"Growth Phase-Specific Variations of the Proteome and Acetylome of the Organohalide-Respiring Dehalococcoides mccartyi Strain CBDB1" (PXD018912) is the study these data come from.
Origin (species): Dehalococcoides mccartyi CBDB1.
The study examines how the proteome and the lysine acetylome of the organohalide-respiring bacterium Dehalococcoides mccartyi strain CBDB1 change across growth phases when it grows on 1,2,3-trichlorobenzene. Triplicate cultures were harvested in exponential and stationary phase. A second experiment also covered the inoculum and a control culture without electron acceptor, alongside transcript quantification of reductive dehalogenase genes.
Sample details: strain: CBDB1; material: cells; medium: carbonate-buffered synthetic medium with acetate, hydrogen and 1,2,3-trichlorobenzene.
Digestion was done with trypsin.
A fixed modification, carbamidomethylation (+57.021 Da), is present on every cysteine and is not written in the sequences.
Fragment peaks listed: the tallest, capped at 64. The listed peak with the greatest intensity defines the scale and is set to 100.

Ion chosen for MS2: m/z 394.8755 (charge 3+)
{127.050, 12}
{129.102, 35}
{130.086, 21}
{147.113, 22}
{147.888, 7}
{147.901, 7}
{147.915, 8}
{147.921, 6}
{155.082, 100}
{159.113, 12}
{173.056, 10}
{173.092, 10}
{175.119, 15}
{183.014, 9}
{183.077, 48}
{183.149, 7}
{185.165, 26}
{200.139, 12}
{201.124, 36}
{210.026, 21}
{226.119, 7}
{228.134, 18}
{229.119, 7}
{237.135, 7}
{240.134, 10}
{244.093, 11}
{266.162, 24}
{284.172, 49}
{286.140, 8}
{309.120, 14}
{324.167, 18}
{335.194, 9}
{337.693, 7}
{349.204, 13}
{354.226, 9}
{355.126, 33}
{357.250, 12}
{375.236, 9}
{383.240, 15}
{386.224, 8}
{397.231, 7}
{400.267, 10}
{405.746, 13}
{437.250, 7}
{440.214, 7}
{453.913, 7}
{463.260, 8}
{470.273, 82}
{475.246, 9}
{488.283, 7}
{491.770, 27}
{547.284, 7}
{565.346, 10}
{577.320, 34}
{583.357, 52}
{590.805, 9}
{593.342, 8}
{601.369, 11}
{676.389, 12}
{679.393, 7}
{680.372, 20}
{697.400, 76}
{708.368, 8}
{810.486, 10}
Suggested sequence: EAGDINLSVHK [99%]
Monoisotopic mass: 1181.6041 Da
Intensity explained: 62%
Bonds covered: 9 of 10
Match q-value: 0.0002
Taxon: Dehalococcoides mccartyi
Measured neutral mass: 1181.605 Da
Stretches of unproven order: E1-A2
Peak identities: y1-H2O = 129.102, y1-NH3 = 130.086, y1 = 147.113, int. GD = 173.056, a2 = 173.092, b2-H2O = 183.077, int. IN-CO = 200.139, int. LS = 201.124, int. IN = 228.134, int. DI = 229.119, int. VH = 237.135, int. AGD = 244.093, y2-H2O = 266.162, y2 = 284.172, int. GDI = 286.140, int. SVH = 324.167, y6++ = 349.204, b4-H2O = 355.126, y3 = 383.240, y7-NH3++ = 397.231, y7++ = 405.746, int. LSVH = 437.250, y8++ = 463.260, y4 = 470.273, y9++ = 491.770, y5-H2O = 565.346, y5 = 583.357, y6-H2O = 679.393, y6-NH3 = 680.372, y6 = 697.400, y7 = 810.486